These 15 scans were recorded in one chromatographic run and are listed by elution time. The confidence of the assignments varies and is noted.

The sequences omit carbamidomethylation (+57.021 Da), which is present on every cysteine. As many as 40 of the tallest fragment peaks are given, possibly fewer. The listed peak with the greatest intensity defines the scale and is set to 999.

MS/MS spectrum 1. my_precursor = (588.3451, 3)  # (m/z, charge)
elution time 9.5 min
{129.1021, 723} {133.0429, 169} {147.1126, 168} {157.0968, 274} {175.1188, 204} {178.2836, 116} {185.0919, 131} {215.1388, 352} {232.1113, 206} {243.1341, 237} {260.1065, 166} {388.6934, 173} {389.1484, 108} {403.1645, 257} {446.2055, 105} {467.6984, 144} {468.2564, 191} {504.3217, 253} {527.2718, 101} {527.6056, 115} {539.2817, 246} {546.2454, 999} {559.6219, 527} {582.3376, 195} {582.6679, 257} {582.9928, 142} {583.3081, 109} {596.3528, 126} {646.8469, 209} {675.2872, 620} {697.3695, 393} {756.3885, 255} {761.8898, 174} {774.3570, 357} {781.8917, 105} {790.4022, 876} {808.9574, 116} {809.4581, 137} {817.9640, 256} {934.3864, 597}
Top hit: KGSLASPDLGLKKPSHK
Match probability: 90%
Close rivals: none in contention
PTMs: none; Formula: C78H135N23O23; Precursor error: +1.9 ppm; Bond coverage: 5 of 16; Source protein: Tudor domain-containing protein 6 (Tdrd6, P61407)
Labelled peaks: 129.1021 -> y(1)-H2O | 147.1126 -> y(1) | 468.2564 -> y(4) | 504.3217 -> y(9)^2 | 582.3376 -> precursor-H2O^3 | 582.6679 -> precursor-NH3^3 | 596.3528 -> y(5) | 756.3885 -> b(8) | 808.9574 -> b(16)^2 | 809.4581 -> y(16)-NH3^2 | 817.9640 -> y(16)^2
Probable co-eluting peptide: LECVEPNCR, charge 2, m/z 588.76; its peaks: 175.1188 -> y(1) | 243.1341 -> b(2) | 403.1645 -> b(3) | 546.2454 -> y(4) | 675.2872 -> y(5) | 774.3570 -> y(6) | 934.3864 -> y(7)

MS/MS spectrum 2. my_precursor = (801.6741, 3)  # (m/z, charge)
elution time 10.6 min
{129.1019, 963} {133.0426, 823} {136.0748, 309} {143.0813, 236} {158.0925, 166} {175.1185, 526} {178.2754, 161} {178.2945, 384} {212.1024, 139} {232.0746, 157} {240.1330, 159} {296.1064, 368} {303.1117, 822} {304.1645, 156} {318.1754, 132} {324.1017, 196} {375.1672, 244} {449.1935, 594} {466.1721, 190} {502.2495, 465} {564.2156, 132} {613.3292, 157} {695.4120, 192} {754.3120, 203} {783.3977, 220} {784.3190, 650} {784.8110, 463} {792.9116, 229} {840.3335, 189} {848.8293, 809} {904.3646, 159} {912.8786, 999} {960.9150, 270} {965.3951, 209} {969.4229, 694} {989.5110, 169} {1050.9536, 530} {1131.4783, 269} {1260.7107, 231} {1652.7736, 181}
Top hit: AACYLKEGNCRDCIQDCNR
Match probability: 99%
Close rivals: none in contention
PTMs: only the fixed ones; Formula: C93H151N33O34S4; Precursor error: +0.9 ppm; Bond coverage: 10 of 18; Source protein: Sperm-associated antigen 1 (Spag1, Q80ZX8)
Labelled peaks: 133.0426 -> C(cam) immonium | 136.0748 -> Y immonium | 143.0813 -> b(2) | 158.0925 -> y(1)-NH3 | 175.1185 -> y(1) | 232.0746 -> int AC | 296.1064 -> int CY-CO | 303.1117 -> b(3) | 324.1017 -> int CY | 449.1935 -> y(3) | 466.1721 -> b(4) | 564.2156 -> y(4) | 754.3120 -> y(17)^3 | 784.3190 -> y(12)^2 | 848.8293 -> y(13)^2 | 904.3646 -> y(14)-NH3^2 | 912.8786 -> y(14)^2 | 960.9150 -> y(15)-NH3^2 | 965.3951 -> y(7) | 969.4229 -> y(15)^2 | 1050.9536 -> y(16)^2

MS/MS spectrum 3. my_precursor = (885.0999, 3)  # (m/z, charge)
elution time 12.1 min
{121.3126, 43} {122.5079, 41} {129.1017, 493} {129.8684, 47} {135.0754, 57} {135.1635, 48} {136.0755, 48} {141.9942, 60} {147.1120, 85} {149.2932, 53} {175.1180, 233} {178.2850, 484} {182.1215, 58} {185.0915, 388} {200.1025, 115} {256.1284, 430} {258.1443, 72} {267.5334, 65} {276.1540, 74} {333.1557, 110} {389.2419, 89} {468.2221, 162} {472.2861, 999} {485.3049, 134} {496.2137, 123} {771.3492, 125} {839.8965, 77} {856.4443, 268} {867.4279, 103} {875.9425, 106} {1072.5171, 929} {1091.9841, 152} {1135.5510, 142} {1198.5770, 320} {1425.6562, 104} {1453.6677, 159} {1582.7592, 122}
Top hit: (ac)-AAAQPESRDGAAQSAKPASETDPLSR
Match probability: 90%
Close rivals: none in contention
PTMs: acetylation on the N-terminus; Formula: C108H177N35O43; Precursor error: +1.5 ppm; Bond coverage: 7 of 25; Source protein: E3 ubiquitin-protein ligase RNF114 (Rnf114, Q9ET26)
Labelled peaks: 175.1180 -> y(1) | 185.0915 -> b(2) | 200.1025 -> int AQ | 256.1284 -> b(3) | 472.2861 -> y(4) | 1072.5171 -> y(10) | 1135.5510 -> y(22)^2 | 1453.6677 -> b(15)

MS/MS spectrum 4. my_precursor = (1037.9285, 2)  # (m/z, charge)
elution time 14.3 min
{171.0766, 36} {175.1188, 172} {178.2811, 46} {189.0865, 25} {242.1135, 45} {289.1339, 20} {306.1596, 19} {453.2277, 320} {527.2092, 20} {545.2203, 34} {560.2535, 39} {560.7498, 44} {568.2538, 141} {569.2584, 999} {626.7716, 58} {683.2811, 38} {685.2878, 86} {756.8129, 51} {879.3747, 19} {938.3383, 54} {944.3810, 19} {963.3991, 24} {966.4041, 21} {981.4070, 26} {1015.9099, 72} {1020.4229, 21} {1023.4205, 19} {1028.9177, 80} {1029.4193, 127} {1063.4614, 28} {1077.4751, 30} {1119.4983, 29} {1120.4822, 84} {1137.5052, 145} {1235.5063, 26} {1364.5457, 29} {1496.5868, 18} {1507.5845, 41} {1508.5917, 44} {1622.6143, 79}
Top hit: TSASSEMEDGPSGRDDFMR
Match probability: 99%
Close rivals: none in contention
PTMs: none; Formula: C81H127N25O35S2; Precursor error: +2.7 ppm; Bond coverage: 9 of 18; Source protein: RNA helicase (Ddx4, Q3V086)
Labelled peaks: 171.0766 -> b(2)-H2O | 175.1188 -> y(1) | 189.0865 -> b(2) | 242.1135 -> b(3)-H2O | 289.1339 -> y(2)-NH3 | 306.1596 -> y(2) | 453.2277 -> y(3) | 545.2203 -> b(6)-H2O | 560.2535 -> y(10)-H2O^2 | 560.7498 -> y(10)-NH3^2 | 568.2538 -> y(4) | 569.2584 -> y(10)^2 | 626.7716 -> y(11)^2 | 683.2811 -> y(5) | 756.8129 -> y(13)^2 | 879.3747 -> y(7)-NH3 | 938.3383 -> b(9) | 966.4041 -> y(8)-NH3 | 1028.9177 -> precursor-H2O^2 | 1029.4193 -> precursor-NH3^2 | 1063.4614 -> y(9)-NH3 | 1119.4983 -> y(10)-H2O | 1120.4822 -> y(10)-NH3 | 1137.5052 -> y(10) | 1235.5063 -> y(11)-NH3 | 1364.5457 -> y(12)-NH3 | 1507.5845 -> b(15) | 1508.5917 -> b(15) 13C | 1622.6143 -> b(16)

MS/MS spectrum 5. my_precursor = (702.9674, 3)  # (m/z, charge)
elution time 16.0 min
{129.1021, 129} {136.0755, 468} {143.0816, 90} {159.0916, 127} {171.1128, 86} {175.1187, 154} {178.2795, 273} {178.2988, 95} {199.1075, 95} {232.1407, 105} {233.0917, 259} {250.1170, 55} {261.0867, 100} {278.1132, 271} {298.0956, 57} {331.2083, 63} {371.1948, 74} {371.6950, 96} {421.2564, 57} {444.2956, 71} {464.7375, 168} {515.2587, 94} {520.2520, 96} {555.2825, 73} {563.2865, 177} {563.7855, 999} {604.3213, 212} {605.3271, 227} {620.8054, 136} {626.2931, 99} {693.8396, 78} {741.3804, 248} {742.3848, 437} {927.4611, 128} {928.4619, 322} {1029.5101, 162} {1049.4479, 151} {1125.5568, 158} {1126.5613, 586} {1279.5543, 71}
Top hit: AAASVMCHTEPDDADDFVR
Match probability: 90%
Close rivals: none in contention
PTMs: only the fixed ones; Formula: C86H131N25O33S2; Precursor error: +1.0 ppm; Bond coverage: 5 of 18; Source protein: Testis-expressed protein 30 (Tex30, Q3TUU5)
Labelled peaks: 143.0816 -> b(2) | 175.1187 -> y(1) | 421.2564 -> y(3) | 1049.4479 -> y(9) | 1279.5543 -> y(11)

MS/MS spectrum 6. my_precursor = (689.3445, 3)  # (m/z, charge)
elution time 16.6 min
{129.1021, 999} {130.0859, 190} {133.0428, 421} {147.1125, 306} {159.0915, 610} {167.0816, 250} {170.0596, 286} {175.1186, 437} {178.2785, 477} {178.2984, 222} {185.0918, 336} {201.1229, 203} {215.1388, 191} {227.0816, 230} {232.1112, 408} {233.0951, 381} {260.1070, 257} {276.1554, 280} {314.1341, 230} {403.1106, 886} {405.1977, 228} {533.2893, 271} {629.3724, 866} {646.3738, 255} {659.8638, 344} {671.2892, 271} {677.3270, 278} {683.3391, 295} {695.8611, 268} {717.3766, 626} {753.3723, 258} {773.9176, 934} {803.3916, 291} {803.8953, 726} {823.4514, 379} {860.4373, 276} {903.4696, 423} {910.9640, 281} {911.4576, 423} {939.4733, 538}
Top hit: EMCVLDSSKEQLLKEEK
Match probability: 99%
Close rivals: none in contention
PTMs: only the fixed ones; Formula: C86H148N22O32S2; Precursor error: +2.2 ppm; Bond coverage: 10 of 16; Source protein: Synaptonemal complex central element protein 1 (Syce1, Q9D495)
Labelled peaks: 129.1021 -> y(1)-H2O | 130.0859 -> y(1)-NH3 | 133.0428 -> C(cam) immonium | 147.1125 -> y(1) | 233.0951 -> a(2) | 276.1554 -> y(2) | 403.1106 -> b(3)-H2O | 405.1977 -> y(3) | 533.2893 -> y(4) | 646.3738 -> y(5) | 659.8638 -> y(11)^2 | 683.3391 -> precursor-H2O^3 | 717.3766 -> y(12)^2 | 773.9176 -> y(13)^2 | 823.4514 -> y(14)^2 | 903.4696 -> y(15)^2

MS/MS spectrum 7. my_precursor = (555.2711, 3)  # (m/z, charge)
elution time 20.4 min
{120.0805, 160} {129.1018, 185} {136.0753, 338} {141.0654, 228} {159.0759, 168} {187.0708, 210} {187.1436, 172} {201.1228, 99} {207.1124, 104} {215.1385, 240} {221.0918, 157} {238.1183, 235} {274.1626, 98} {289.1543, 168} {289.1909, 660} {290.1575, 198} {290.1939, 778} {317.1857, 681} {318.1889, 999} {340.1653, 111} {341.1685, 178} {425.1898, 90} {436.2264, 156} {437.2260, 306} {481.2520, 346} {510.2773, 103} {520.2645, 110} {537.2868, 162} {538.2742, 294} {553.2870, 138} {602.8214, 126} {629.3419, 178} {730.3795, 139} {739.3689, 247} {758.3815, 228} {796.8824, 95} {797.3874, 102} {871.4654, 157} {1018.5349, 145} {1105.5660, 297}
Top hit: ADGSEVSFLEYYRK
Match probability: 99%
Close rivals: none in contention
PTMs: none; Formula: C75H110N18O25; Precursor error: +1.5 ppm; Bond coverage: 8 of 13; Source protein: Piwi-like protein 1 (Piwil1, Q9JMB7)
Labelled peaks: 120.0805 -> F immonium | 129.1018 -> y(1)-H2O | 136.0753 -> Y immonium | 159.0759 -> a(2) | 187.0708 -> b(2) | 553.2870 -> y(8)^2 | 602.8214 -> y(9)^2 | 629.3419 -> y(4) | 739.3689 -> y(12)^2 | 758.3815 -> y(5) | 796.8824 -> y(13)^2 | 797.3874 -> y(13)^2 13C | 871.4654 -> y(6) | 1018.5349 -> y(7) | 1105.5660 -> y(8)

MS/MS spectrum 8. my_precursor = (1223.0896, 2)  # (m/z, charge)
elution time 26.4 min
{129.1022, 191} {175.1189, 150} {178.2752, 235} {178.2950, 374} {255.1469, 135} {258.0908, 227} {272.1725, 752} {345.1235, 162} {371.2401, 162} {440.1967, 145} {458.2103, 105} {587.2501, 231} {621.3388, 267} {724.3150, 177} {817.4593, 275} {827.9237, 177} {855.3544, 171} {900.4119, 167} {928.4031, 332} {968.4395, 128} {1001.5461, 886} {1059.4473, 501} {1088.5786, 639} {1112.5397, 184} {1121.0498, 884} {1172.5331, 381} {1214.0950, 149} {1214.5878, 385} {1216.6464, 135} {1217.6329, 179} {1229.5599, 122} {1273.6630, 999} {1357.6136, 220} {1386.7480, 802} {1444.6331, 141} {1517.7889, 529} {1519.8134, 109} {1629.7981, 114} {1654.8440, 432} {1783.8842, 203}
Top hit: GFPCSLEHMLGQSPSPVSYVPR
Match probability: 99%
Close rivals: none in contention
PTMs: only the fixed ones; Formula: C108H165N29O32S2; Precursor error: +1.2 ppm; Bond coverage: 14 of 21
Labelled peaks: 175.1189 -> y(1) | 255.1469 -> y(2)-NH3 | 258.0908 -> int PC | 272.1725 -> y(2) | 345.1235 -> int PCS | 371.2401 -> y(3) | 458.2103 -> int PCSL | 587.2501 -> int PCSLE | 621.3388 -> y(5) | 724.3150 -> int PCSLEH | 817.4593 -> y(7) | 827.9237 -> y(15)^2 | 900.4119 -> a(8) | 928.4031 -> b(8) | 1001.5461 -> y(9) | 1059.4473 -> b(9) | 1088.5786 -> y(10) | 1112.5397 -> y(20)-NH3^2 | 1121.0498 -> y(20)^2 | 1172.5331 -> b(10) | 1214.0950 -> precursor-H2O^2 | 1214.5878 -> precursor-NH3^2 | 1216.6464 -> y(11) | 1229.5599 -> b(11) | 1273.6630 -> y(12) | 1357.6136 -> b(12) | 1386.7480 -> y(13) | 1444.6331 -> b(13) | 1517.7889 -> y(14) | 1654.8440 -> y(15) | 1783.8842 -> y(16)

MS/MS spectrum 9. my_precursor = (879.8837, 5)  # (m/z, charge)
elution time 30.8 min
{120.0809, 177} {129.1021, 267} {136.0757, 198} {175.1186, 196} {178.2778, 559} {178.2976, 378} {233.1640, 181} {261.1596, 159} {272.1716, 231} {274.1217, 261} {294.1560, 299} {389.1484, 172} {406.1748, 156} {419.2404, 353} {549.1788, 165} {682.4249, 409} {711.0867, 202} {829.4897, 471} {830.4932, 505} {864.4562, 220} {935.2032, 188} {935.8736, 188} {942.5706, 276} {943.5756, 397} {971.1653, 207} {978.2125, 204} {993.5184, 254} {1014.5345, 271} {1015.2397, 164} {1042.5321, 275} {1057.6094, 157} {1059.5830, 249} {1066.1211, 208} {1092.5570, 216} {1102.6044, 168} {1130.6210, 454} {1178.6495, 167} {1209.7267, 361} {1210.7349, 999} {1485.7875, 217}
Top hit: VGHLSEGAIEVMIQQENTSIKPILQVINIRPISTGNRSPR
Match probability: 60%
Close rivals: none in contention
Labelled peaks: 129.1021 -> a(2) | 175.1186 -> y(1) | 272.1716 -> y(2) | 294.1560 -> b(3) | 711.0867 -> y(19)^3 | 864.4562 -> b(9) | 935.2032 -> y(25)^3 | 1057.6094 -> y(19)-NH3^2 | 1066.1211 -> y(19)^2 | 1092.5570 -> b(11)
Probable co-eluting peptide: LCDCPGLIFPSLLPR, charge 2, m/z 879.46; its peaks: 274.1217 -> b(2) | 389.1484 -> b(3) | 549.1788 -> b(4) | 682.4249 -> y(6) | 829.4897 -> y(7) | 942.5706 -> y(8)

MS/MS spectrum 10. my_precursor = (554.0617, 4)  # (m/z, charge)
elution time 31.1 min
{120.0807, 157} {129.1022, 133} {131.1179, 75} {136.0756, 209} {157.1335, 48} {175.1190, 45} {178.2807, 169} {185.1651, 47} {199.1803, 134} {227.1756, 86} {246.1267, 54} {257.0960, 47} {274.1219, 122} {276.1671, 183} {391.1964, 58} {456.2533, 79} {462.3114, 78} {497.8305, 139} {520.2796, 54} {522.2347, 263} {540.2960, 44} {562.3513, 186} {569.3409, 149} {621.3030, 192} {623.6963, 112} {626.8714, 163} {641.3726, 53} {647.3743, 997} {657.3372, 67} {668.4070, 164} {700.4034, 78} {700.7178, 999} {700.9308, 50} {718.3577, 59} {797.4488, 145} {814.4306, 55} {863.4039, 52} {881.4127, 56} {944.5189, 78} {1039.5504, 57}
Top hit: ICAIREAFEEAGVLLLRPR
Match probability: 99%
Close rivals: none in contention
PTMs: only the fixed ones; Formula: C98H165N29O27S; Precursor error: +1.2 ppm; Bond coverage: 9 of 18; Source protein: Acyl-coenzyme A diphosphatase NUDT19 (Nudt19, P11930)
Labelled peaks: 120.0807 -> F immonium | 175.1190 -> y(1) | 199.1803 -> int LL-CO | 227.1756 -> int LL | 246.1267 -> a(2) | 274.1219 -> b(2) | 462.3114 -> y(8)^2 | 497.8305 -> y(9)^2 | 562.3513 -> y(10)^2 | 623.6963 -> y(16)^3 | 626.8714 -> y(11)^2 | 647.3743 -> y(17)^3 | 700.4034 -> y(12)^2 | 700.7178 -> y(18)^3 | 814.4306 -> b(7)
Probable co-eluting peptide: IRADIVENQVMDTR, charge 3, m/z 553.95; its peaks: 276.1671 -> y(2) | 391.1964 -> y(3) | 456.2533 -> b(4) | 522.2347 -> y(4) | 569.3409 -> b(5) | 621.3030 -> y(5) | 668.4070 -> b(6) | 797.4488 -> b(7) | 863.4039 -> y(7) | 1039.5504 -> b(9)

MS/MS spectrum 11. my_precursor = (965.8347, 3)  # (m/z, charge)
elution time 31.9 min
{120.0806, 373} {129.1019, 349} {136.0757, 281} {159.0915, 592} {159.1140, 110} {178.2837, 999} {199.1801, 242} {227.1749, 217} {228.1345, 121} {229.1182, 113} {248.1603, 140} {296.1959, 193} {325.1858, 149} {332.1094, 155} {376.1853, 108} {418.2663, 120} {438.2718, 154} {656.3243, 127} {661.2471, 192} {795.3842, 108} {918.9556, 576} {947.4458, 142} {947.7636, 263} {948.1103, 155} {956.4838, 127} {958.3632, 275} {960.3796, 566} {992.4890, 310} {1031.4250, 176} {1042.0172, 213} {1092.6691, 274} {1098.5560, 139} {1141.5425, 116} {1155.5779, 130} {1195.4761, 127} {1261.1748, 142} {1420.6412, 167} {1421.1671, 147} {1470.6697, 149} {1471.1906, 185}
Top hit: LFDPINLVFPPGGRNPPSSDELDGITK
Match probability: 90%
Close rivals: none in contention
PTMs: none; Formula: C131H203N33O41; Precursor error: +0.3 ppm; Bond coverage: 8 of 26; Source protein: Conserved oligomeric Golgi complex subunit 5 (Cog5, Q8C0L8)
Labelled peaks: 120.0806 -> F immonium | 129.1019 -> y(1)-H2O | 248.1603 -> y(2) | 325.1858 -> int PIN | 332.1094 -> int SDE | 376.1853 -> b(3) | 418.2663 -> y(4) | 438.2718 -> int PINL | 918.9556 -> y(18)^2 | 992.4890 -> y(19)^2 | 1042.0172 -> y(20)^2 | 1098.5560 -> y(21)^2 | 1155.5779 -> y(22)^2

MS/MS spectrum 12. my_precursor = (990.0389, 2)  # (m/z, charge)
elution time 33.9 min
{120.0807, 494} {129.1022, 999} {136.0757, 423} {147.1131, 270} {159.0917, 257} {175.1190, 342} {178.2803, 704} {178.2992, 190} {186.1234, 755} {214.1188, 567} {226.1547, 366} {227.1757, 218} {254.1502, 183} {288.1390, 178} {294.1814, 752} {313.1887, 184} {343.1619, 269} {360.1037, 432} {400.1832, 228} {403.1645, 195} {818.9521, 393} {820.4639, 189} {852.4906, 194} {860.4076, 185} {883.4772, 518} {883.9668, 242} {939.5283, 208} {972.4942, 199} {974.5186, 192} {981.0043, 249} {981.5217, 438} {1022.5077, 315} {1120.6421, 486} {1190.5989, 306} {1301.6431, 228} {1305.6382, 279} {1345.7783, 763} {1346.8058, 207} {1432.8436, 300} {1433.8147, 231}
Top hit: NVEGFSPKPMTLLASLFK
Match probability: 99%
Close rivals: none in contention
PTMs: none; Formula: C92H147N21O25S; Precursor error: +1.8 ppm; Bond coverage: 8 of 17; Source protein: CCA tRNA nucleotidyltransferase 1, mitochondrial (Trnt1, Q8K1J6)
Labelled peaks: 120.0807 -> F immonium | 129.1022 -> y(1)-H2O | 147.1131 -> y(1) | 186.1234 -> a(2) | 214.1188 -> b(2) | 226.1547 -> int PK | 227.1757 -> int LL | 294.1814 -> y(2) | 313.1887 -> int SPK | 343.1619 -> b(3) | 400.1832 -> b(4) | 818.9521 -> y(15)^2 | 883.4772 -> y(16)^2 | 981.5217 -> precursor-NH3^2 | 1120.6421 -> y(10) | 1301.6431 -> b(12) | 1345.7783 -> y(12)

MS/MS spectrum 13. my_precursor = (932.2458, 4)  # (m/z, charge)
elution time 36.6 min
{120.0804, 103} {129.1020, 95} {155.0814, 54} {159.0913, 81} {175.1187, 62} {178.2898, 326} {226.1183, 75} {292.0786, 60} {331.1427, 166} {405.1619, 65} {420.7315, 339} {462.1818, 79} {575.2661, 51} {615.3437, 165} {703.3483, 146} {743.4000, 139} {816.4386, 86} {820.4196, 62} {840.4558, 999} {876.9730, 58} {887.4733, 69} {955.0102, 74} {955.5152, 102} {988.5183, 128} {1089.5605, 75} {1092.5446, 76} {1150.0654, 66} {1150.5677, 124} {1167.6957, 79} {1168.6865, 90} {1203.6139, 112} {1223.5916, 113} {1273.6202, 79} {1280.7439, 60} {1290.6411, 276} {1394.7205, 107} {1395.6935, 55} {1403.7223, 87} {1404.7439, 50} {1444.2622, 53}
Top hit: AKLLLAEVDTLLFDCDGVLWRGETAVPGAPETLR
Match probability: 90%
Close rivals: none in contention
PTMs: only the fixed ones; Formula: C167H269N43O51S; Precursor error: +1.1 ppm; Bond coverage: 10 of 33; Source protein: Glycerol-3-phosphate phosphatase (Pgp, Q8CHP8)
Labelled peaks: 120.0804 -> F immonium | 155.0814 -> int PG | 159.0913 -> W immonium | 175.1187 -> y(1) | 226.1183 -> int PGA | 420.7315 -> y(8)^2 | 615.3437 -> y(5) | 743.4000 -> y(7) | 840.4558 -> y(8) | 876.9730 -> y(16)^2 | 955.0102 -> y(18)^2 | 955.5152 -> y(18)^2 13C | 1092.5446 -> y(20)^2 | 1150.0654 -> y(21)^2 | 1150.5677 -> y(21)^2 13C | 1167.6957 -> b(11) | 1223.5916 -> y(22)^2
Probable co-eluting peptide: AVCMLSNTTAIAEAWAR, charge 2, m/z 932.96; its peaks: 331.1427 -> b(3) | 462.1818 -> b(4) | 575.2661 -> b(5) | 703.3483 -> y(6) | 816.4386 -> y(7) | 887.4733 -> y(8) | 988.5183 -> y(9) | 1089.5605 -> y(10) | 1203.6139 -> y(11) | 1290.6411 -> y(12) | 1403.7223 -> y(13)

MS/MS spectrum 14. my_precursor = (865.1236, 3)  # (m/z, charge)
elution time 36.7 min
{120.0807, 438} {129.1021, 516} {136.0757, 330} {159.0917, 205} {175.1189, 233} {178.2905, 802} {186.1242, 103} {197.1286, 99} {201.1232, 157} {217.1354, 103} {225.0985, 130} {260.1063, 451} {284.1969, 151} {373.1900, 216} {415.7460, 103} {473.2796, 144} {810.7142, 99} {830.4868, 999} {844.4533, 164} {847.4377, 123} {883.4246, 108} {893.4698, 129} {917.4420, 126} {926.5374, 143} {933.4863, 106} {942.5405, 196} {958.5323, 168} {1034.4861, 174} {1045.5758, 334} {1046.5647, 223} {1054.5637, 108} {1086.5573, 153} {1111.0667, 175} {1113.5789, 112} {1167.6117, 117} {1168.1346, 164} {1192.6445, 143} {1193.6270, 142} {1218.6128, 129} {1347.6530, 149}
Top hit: VCIIDEIGKMELFSQPFIQAVR
Match probability: 90%
Close rivals: none in contention
PTMs: only the fixed ones; Formula: C117H189N29O33S2; Precursor error: +1.8 ppm; Bond coverage: 8 of 21; Source protein: Cancer-related nucleoside-triphosphatase homolog (Ntpcr, Q9CQA9)
Labelled peaks: 120.0807 -> F immonium | 175.1189 -> y(1) | 186.1242 -> int GK | 260.1063 -> b(2) | 373.1900 -> b(3) | 415.7460 -> y(7)^2 | 473.2796 -> y(4) | 830.4868 -> y(7) | 958.5323 -> y(8) | 1045.5758 -> y(9) | 1167.6117 -> y(20)^2 | 1192.6445 -> y(10)

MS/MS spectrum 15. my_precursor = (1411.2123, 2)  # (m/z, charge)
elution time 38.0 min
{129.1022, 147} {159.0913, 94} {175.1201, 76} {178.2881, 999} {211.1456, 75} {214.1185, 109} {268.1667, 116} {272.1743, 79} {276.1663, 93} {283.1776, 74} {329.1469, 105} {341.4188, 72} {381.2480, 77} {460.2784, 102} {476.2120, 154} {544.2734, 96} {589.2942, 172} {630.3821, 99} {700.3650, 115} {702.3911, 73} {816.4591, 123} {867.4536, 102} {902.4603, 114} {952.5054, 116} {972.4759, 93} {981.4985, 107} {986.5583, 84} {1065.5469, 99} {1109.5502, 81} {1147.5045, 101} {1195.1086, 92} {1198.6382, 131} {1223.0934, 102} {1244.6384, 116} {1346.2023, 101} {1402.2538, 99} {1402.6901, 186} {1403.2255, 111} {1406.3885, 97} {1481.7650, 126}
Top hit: NVDFLIAEYFEHVEEAVWAVEALK
Match probability: 90%
Close rivals: none in contention
PTMs: none; Formula: C133H193N29O39; Precursor error: +3.2 ppm; Bond coverage: 11 of 23; Source protein: Betaine--homocysteine S-methyltransferase 1 (Bhmt, O35490)
Labelled peaks: 129.1022 -> y(1)-H2O | 159.0913 -> W immonium | 214.1185 -> b(2) | 329.1469 -> b(3) | 460.2784 -> y(4) | 476.2120 -> b(4) | 589.2942 -> b(5) | 630.3821 -> y(6) | 702.3911 -> b(6) | 816.4591 -> y(7) | 902.4603 -> b(8) | 986.5583 -> y(9) | 1244.6384 -> y(11) | 1402.6901 -> precursor-NH3^2

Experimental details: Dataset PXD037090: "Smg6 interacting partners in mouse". Sample organism: Mus musculus. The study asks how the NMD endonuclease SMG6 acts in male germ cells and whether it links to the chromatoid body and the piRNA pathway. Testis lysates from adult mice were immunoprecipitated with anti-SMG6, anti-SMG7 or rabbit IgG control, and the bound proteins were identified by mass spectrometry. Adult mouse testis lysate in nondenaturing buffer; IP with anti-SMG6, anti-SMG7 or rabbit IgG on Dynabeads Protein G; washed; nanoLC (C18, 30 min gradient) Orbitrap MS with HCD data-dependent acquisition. The proteins were cleaved with trypsin. Measured on LTQ Orbitrap Elite (HCD).